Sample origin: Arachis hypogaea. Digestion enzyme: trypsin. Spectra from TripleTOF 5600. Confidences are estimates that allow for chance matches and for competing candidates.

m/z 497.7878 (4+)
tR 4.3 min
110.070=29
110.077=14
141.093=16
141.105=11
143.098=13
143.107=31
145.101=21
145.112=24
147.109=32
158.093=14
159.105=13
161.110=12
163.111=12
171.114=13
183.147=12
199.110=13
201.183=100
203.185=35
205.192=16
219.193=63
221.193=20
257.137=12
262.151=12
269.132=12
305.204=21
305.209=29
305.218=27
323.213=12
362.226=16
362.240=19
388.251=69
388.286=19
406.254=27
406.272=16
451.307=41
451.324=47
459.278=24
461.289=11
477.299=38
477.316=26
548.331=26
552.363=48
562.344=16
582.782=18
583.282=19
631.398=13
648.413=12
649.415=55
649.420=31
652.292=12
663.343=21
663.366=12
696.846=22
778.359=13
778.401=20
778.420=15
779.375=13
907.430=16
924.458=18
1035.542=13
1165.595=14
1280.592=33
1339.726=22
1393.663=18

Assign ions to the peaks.
451.324 = y1; 552.363 = y2; 649.420 = y3; 406.254 = b1; 477.299 = b2; 548.331 = b3; 663.366 = b4; 778.401 = b5; 907.430 = b6; 1339.726 = b7; 631.398 = y3-H2O; 459.278 = b2-H2O

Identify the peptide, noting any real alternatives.
[iTRAQ8plex]-TAADDEK[iTRAQ8plex]PTK[iTRAQ8plex]
Assignment confidence: high, 99%
Lower-ranked matches: -

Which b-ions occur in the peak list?
b1, b2, b3, b4, b5, b6 and b7.

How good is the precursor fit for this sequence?
Error -6.7 ppm vs. calculated m/z 497.7911.

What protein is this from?
glutamine--tRNA ligase (Ahy_B09g099860, A0A444XUY1), residues 188 to 197 (other genes whose proteins hold it: 1).